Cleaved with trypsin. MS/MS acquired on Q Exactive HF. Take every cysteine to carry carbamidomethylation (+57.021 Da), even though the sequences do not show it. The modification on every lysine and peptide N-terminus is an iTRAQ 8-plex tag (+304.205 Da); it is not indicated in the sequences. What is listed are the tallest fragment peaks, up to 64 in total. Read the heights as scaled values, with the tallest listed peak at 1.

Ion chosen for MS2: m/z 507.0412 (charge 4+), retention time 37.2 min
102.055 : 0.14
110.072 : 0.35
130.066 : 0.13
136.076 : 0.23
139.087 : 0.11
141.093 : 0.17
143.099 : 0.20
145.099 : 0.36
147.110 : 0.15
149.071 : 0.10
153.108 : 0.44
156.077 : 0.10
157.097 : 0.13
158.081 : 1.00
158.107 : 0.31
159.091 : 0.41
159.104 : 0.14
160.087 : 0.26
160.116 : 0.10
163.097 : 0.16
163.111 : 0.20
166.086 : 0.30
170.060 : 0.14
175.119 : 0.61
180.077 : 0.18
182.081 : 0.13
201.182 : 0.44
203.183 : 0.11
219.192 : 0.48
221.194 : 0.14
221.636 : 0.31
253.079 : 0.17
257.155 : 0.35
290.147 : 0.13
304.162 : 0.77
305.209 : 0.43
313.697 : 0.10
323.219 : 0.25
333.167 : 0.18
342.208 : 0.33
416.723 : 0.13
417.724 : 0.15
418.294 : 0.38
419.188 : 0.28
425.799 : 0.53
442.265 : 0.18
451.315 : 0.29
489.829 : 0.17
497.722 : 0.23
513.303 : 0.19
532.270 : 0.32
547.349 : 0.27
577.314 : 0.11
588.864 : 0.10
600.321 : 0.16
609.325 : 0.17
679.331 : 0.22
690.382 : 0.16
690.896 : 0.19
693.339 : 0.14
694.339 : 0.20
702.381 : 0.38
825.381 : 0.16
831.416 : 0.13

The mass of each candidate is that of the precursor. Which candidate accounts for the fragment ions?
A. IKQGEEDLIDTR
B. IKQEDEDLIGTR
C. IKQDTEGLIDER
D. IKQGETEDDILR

The peptide is IKQDTEGLIDER (C).

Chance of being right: 99%
Assigned peaks: y2 304.162 | y1 175.119 | b2++ 425.799 | tag ion 305.209 | y6 702.381 | b1 418.294 | y4 532.270 | y3 419.188 | b4++ 547.349 | b7++ 690.896 | b3++ 489.829 | imm(E) 102.055 | y7 831.416 | b5-H2O++ 588.864